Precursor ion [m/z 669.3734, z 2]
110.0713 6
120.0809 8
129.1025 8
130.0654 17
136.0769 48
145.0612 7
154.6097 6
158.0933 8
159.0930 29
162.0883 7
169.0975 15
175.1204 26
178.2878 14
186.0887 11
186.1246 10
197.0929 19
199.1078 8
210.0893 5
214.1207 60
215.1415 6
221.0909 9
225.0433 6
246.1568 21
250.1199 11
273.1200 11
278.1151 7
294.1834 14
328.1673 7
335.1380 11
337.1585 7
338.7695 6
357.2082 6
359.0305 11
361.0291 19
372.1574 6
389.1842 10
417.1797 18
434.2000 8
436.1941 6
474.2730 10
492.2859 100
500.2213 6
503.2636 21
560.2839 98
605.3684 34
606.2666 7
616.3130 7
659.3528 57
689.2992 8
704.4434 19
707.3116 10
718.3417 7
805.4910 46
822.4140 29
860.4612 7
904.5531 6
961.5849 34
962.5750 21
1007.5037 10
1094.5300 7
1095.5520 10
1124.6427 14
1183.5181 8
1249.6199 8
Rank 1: VNYGVTVLPTFK, 90%
Modifications: none; Calculated mass: 1336.7391 Da; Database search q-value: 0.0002; Source protein: Maltose/maltodextrin-binding periplasmic protein (malE, P0AEX9); Residues: 266-277; Precursor neutral mass: 1336.732 Da; Residues whose order the peaks leave open: V1-N2, P9-T10, F11-K12
Identified fragments:
120.0809 immonium F
129.1025 y1-H2O
136.0769 immonium Y
186.1246 a2
197.0929 b2-NH3
199.1078 int PT
214.1207 b2
250.1199 int NY-CO
278.1151 int NY
294.1834 y2
335.1380 int NYG
417.1797 b4-NH3
434.2000 b4
474.2730 y4-H2O
492.2859 y4
605.3684 y5
616.3130 b6-H2O
704.4434 y6
805.4910 y7
904.5531 y8
961.5849 y9
1124.6427 y10

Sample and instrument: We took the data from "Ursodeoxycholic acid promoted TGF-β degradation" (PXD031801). In terms of species, the sample is from Mus musculus. The sample was digested using trypsin. Setup: Orbitrap Fusion Lumos, HCD.